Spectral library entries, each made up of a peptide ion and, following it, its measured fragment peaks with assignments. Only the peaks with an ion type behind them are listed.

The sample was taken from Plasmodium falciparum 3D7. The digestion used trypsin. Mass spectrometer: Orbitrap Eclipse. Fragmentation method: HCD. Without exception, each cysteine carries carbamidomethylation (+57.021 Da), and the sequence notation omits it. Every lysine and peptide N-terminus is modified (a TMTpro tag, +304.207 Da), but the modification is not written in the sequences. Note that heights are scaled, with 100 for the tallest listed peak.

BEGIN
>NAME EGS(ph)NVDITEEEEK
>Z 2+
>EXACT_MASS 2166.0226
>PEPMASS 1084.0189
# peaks
305.214,67.2 (tag ion)
406.262,22.1 (a1)
434.257,75.2 (b1)
451.320,88.4 (y1)
491.278,17.7 (b2)
560.300,41.1 (b3-H3PO4)
580.362,36.8 (y2)
674.343,41.9 (b4-H3PO4)
709.405,34.7 (y3)
773.411,23.7 (b5-H3PO4)
838.447,33.8 (y4)
888.438,100.0 (b6-H3PO4)
967.489,21.8 (y5)
986.413,15.0 (b6)
1001.521,25.7 (b7-H3PO4)
1035.028,63.8 (parent-H3PO4++)
1068.537,46.9 (y6)
1102.568,13.7 (b8-H3PO4)
1181.620,31.7 (y7)
1231.609,11.2 (b9-H3PO4)
1296.646,17.1 (y8)
1489.695,12.7 (b11-H3PO4)
END
Certainty: 99%

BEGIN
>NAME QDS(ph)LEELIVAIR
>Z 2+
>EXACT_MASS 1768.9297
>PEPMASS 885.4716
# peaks
175.119,53.0 (y1)
305.215,34.4 (tag ion)
359.240,18.8 (y3)
433.274,22.8 (b1)
458.309,14.4 (y4)
548.301,25.6 (b2)
571.394,11.7 (y5)
617.322,16.7 (b3-H3PO4)
684.478,24.4 (y6)
730.407,11.6 (b4-H3PO4)
813.519,22.6 (y7)
836.485,100.0 (parent-H3PO4++)
942.562,13.2 (y8)
988.491,23.8 (b6-H3PO4)
1055.646,25.6 (y9)
1086.469,13.8 (b6)
1101.576,11.6 (b7-H3PO4)
1124.669,32.3 (y10-H3PO4)
1239.694,18.0 (y11-H3PO4)
END
Certainty: 99%